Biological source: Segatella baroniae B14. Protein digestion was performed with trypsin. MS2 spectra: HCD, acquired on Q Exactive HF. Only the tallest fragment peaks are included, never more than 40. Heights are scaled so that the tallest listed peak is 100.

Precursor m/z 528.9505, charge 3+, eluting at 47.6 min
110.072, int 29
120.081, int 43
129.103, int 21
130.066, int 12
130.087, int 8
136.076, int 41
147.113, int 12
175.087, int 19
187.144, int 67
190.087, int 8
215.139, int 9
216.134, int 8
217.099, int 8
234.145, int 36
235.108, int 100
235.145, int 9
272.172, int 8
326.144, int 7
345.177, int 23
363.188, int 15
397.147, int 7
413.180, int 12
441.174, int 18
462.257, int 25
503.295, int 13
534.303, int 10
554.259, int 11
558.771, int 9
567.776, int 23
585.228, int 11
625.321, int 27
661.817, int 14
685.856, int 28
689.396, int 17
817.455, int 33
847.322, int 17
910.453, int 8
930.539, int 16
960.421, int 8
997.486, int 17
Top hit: TLSTDHIQSVTINR (prob. 0.90)
Formula: C66H113N21O24; Precursor error: +1.9 ppm; Backbone bonds with an ion: 6 of 13; Protein: TonB-dependent receptor domain protein (PBR_1380, D8DSX8); Species: Segatella baroniae; Measured neutral mass: 1583.830 Da; Stretches of unproven order: T1-L2, S3-D5, S9-V10, T11-R14
Peaks accounted for:
  110.072 imm H
  187.144 a2
  215.139 b2
  441.174 int STDH
  503.295 y4
  534.303 y9(2+)
  685.856 y12(2+)
  689.396 y6
  817.455 y7
  930.539 y8
Likely interfering peptide: DFSTHSGDIYVESK/3 at m/z 528.91, with y1 147.113, y2 234.145, y3 363.188, y4 462.257, y5 625.321, b8 847.322, y8 910.453, y9 997.486